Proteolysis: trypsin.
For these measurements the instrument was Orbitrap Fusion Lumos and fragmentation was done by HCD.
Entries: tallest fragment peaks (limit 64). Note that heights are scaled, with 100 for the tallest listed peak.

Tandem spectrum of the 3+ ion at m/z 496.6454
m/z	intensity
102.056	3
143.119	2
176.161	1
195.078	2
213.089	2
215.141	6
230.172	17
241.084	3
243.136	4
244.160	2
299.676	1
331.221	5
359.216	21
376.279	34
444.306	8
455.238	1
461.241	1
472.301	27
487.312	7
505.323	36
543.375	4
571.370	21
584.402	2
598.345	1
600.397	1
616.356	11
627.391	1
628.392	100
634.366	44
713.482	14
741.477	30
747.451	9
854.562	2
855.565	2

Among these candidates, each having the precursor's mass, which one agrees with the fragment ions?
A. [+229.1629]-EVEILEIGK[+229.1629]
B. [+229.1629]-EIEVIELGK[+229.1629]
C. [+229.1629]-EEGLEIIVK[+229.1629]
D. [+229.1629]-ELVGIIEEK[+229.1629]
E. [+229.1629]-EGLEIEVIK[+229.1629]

Selected: D, [+229.1629]-ELVGIIEEK[+229.1629].

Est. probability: 0.99
Peaks accounted for: {"628.392": "b4", "634.366": "y3", "505.323": "y2", "376.279": "y1", "741.477": "b5", "472.301": "b2", "571.370": "b3", "359.216": "b1", "230.172": "cleaved tag", "713.482": "a5", "616.356": "y3-18", "747.451": "y4", "444.306": "a2", "487.312": "y2-18", "215.141": "internal IE-28", "331.221": "a1", "543.375": "a3", "243.136": "internal IE", "102.056": "imm(E)", "244.160": "y2-18^2", "854.562": "b6", "600.397": "a4"}